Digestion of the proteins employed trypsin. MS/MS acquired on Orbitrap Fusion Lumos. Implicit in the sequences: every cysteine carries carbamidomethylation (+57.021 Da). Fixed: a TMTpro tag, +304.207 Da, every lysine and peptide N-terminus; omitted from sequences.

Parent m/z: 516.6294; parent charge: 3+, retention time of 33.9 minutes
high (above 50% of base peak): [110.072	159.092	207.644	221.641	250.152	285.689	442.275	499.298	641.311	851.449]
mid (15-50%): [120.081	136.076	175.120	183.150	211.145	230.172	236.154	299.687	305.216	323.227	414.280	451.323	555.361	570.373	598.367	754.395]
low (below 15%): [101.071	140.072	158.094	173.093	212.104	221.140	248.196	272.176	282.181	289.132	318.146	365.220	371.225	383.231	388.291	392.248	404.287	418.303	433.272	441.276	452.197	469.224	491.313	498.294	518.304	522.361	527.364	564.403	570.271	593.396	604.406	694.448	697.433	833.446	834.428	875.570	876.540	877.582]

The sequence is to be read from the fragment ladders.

The neutral mass is 1546.866 Da for the 3+ precursor at m/z 516.6294.

y ions: C-terminus first, starting mass water plus a proton (19.018):
y1 175.120: +156.102 = R
y3 469.224: +294.104 = a gap (could be F + M(+15.99), or M + Y, in either order)
y4 570.271: +101.047 = T
y5 641.311: +71.040 = A
y6 754.395: +113.084 = L/I
y7 851.449: +97.054 = P
The whole peptide (MH+) lies 696.42 above the last y ion, matching a stretch that the mass alone does not identify

From a start of one proton (1.007), the b ions read from the N-terminal end:
b1 442.275: +441.268 = H with the terminal +304.21
b2 499.298: +57.023 = G
b3 598.367: +99.069 = V
b4 697.433: +99.066 = V

The steps fix HGVVPLAT<294.104>R, where a mass stands for residues that they leave open. I and L are not distinguished.

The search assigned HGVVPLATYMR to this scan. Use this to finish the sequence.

- YM: calculated 294.104, observed 294.104
Peptide mass: 1546.861 Da (calculated).

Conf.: secure
Fragment annotation:
H immonium	110.072
Y immonium	136.076
y1-NH3	158.094
internal AT	173.093
y1	175.120
internal PL-CO	183.150
internal PL	211.145
b1^2	221.641
b2^2	250.152
internal PLA	282.181
y2-NH3	289.132
b3^2	299.687
whole tag	305.216
internal PLAT	383.231
a1	414.280
b1	442.275
y3-NH3	452.197
y3	469.224
b2	499.298
y4	570.271
a3	570.373
b3	598.367
y5	641.311
b4	697.433
y6	754.395
y7-NH3	834.428
y7	851.449